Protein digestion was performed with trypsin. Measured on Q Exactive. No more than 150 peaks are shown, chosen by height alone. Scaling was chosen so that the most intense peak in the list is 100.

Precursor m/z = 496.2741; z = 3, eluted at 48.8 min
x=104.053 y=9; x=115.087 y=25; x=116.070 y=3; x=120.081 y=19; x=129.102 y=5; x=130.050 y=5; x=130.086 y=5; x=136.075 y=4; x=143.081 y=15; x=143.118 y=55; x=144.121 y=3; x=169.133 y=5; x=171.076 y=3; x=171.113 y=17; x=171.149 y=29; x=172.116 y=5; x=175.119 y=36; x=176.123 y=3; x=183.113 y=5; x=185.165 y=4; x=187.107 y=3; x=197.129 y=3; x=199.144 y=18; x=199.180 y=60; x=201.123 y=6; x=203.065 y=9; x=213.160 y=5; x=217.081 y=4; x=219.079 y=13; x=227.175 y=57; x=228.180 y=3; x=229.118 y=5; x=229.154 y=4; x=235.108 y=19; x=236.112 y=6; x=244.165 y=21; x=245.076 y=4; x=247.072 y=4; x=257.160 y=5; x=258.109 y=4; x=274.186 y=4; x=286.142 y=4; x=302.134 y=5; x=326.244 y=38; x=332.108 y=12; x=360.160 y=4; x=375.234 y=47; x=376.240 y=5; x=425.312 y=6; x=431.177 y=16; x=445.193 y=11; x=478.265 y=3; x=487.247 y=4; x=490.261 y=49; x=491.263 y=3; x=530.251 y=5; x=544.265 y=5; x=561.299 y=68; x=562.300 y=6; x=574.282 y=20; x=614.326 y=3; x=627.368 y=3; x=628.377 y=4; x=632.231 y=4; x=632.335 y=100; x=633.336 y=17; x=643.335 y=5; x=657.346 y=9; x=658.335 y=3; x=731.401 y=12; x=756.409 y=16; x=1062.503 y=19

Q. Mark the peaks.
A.
175.119  y1
274.186  y2
375.234  y3
490.261  y4
561.299  y5
632.335  y6
731.401  y7
1062.503  y10
227.175  b2
326.244  b3
425.312  b4
627.368  b6
756.409  b7
257.160  y2-17
544.265  y5-17
614.326  y6-18
199.180  a2
115.087  AA-28 internal
143.081  AA internal
143.118  VA-28 internal
171.113  VA internal
171.149  VV-28 internal
183.113  TV-18 internal
185.165  IV-28 internal
187.107  VS internal
199.144  VV internal
201.123  TV internal
203.065  SD internal
213.160  IV internal
217.081  DT internal
229.118  EV internal
245.076  DE internal
258.109  AAD internal
302.134  VSD internal
332.108  SDE internal
431.177  VSDE internal
144.121  VA-28 internal M+1
172.116  VA internal M+1
176.123  y1 M+1
228.180  b2 M+1
376.240  y3 M+1
491.263  y4 M+1
562.300  y5 M+1
633.336  y6 M+1

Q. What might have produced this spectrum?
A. IIVVSDEVAADTVR [99%]

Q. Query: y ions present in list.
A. y1, y2, y3, y4, y5, y6, y7 and y10.

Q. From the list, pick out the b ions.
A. b2, b3, b4, b6 and b7.

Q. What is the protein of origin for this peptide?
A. PTS system mannose-specific EIIAB component (manX, P69799), residues 191 to 204.